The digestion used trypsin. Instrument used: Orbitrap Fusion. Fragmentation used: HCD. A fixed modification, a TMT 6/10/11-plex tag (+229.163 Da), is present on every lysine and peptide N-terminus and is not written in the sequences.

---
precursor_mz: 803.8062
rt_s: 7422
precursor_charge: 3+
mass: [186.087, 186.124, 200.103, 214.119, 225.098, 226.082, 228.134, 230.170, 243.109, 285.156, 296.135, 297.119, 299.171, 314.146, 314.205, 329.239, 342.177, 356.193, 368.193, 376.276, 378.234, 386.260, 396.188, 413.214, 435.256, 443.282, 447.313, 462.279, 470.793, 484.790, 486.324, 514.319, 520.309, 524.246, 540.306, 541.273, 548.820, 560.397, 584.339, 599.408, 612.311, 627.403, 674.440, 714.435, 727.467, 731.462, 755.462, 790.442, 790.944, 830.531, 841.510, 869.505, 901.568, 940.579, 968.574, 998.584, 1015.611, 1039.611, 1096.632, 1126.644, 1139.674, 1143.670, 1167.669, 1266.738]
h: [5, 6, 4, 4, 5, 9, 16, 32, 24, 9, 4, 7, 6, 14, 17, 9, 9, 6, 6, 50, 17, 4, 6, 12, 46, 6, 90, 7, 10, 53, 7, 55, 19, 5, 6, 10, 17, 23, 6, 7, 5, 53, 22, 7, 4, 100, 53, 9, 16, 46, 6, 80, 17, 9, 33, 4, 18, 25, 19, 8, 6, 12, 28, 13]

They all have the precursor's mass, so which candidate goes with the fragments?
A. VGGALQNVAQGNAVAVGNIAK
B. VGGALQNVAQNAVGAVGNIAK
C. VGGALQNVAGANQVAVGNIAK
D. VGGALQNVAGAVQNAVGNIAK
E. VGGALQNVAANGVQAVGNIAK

Answer: D (VGGALQNVAGAVQNAVGNIAK). b and y ions matched: 17 for A, 17 for B, 18 for C, 21 for D and 16 for E.

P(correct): 99%
Fragment annotation:
y1 376.276
y2 447.313
y3 560.397
y4 674.440
y5 731.462
y6 830.531
y7 901.568
y8 1015.611
y9 1143.670
b1 329.239
b2 386.260
b3 443.282
b4 514.319
b5 627.403
b6 755.462
b7 869.505
b8 968.574
b9 1039.611
b10 1096.632
b11 1167.669
b12 1266.738
y5-NH3 714.435
y8-NH3 998.584
y9-NH3 1126.644
a4 486.324
a5 599.408
a6 727.467
a7 841.510
a8 940.579
a11 1139.674
internal NA 186.087
internal NV-CO 186.124
internal AGA 200.103
internal NV 214.119
internal VQ 228.134
internal QN 243.109
internal NVA 285.156
internal AVQ 299.171
internal QNA 314.146
internal QNV 342.177
internal LQN 356.193
internal QNVA 413.214
whole tag 230.170